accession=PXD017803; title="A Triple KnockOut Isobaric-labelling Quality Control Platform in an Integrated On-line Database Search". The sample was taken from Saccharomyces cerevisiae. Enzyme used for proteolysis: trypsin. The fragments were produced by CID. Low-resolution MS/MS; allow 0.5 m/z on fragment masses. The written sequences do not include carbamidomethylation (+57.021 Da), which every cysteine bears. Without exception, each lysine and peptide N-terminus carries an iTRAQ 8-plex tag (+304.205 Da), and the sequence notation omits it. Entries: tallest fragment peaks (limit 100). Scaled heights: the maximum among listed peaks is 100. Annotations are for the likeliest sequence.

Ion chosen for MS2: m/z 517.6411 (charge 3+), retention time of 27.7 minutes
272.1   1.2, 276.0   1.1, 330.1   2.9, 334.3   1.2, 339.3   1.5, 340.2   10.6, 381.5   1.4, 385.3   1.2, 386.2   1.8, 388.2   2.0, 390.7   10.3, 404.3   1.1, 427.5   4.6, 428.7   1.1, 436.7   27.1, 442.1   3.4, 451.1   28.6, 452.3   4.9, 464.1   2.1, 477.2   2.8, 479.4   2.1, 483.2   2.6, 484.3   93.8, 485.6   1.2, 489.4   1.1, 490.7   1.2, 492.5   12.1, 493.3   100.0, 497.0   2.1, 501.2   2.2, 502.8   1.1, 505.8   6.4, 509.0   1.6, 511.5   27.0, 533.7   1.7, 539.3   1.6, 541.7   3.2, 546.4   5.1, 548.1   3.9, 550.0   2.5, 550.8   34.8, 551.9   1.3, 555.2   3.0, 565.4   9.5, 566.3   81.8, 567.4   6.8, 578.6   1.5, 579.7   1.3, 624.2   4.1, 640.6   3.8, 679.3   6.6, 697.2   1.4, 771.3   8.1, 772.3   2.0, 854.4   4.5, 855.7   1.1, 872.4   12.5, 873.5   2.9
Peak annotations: [(451.1, "y1 +K"), (566.3, "y2 +D"), (679.3, "y3 +L"), (340.2, "y3^2"), (390.7, "y4^2 +T"), (464.1, "y5^2 +F"), (624.2, "b3 +VGY"), (771.3, "b4 +F"), (872.4, "b5 +T"), (436.7, "b5^2"), (493.3, "b6^2 +L"), (550.8, "b7^2 +D"), (565.4, "y7-18^2"), (854.4, "b5-18"), (484.3, "b6-18^2"), (511.5, "precursor-18^3"), (452.3, "y1 13C"), (567.4, "y2 13C"), (772.3, "b4 13C"), (873.5, "b5 13C")]
Sequence: VGYFTLDK, secure, 99%
PTMs: only the fixed ones
Molecular formula: C59[13C]14H115N15[15N]2O19
Explained intensity: 84%
Backbone bonds with an ion: 5 of 7
Source protein: Glutamine--tRNA ligase (GLN4, P13188)
Protein positions: 781-788
Measured neutral mass: 1549.901 Da
Residues the ladder does not order: V1-Y3